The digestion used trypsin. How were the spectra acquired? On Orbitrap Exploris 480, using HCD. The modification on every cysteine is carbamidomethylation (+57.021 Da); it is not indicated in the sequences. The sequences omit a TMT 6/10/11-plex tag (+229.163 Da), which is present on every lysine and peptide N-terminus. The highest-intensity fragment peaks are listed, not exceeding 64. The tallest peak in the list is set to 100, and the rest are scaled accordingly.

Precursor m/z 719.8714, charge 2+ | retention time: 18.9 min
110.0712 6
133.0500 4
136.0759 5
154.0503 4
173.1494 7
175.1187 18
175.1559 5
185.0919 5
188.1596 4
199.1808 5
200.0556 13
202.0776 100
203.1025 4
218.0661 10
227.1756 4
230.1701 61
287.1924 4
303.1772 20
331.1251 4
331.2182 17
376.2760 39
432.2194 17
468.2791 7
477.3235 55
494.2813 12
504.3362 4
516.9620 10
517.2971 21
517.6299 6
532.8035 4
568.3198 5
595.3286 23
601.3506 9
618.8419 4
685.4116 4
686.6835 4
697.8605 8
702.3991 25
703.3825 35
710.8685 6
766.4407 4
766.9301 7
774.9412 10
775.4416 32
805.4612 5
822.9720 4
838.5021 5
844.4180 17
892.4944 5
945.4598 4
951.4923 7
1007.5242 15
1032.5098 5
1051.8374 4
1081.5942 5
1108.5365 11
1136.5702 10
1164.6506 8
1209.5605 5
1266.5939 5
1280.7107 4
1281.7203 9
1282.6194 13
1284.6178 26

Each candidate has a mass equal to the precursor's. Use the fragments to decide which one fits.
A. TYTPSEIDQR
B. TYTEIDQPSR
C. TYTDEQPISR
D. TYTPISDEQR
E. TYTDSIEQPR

Option D. Matched b and y fragment ions: 9 for A, 7 for B, 7 for C, 13 for D and 7 for E.

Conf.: 0.99
Matched peaks:
| m/z | ion |
|---|---|
| 230.1701 | intact tag |
| 595.3286 | b3 |
| 303.1772 | y2 |
| 175.1187 | y1 |
| 432.2194 | y3 |
| 844.4180 | y7 |
| 331.2182 | b1 |
| 1007.5242 | b7 |
| 494.2813 | b2 |
| 1108.5365 | y9 |
| 1136.5702 | b8 |
| 710.8685 | precursor-H2O²⁺ |
| 805.4612 | b5 |
| 892.4944 | b6 |
| 136.0759 | imm. Y |
| 945.4598 | y8 |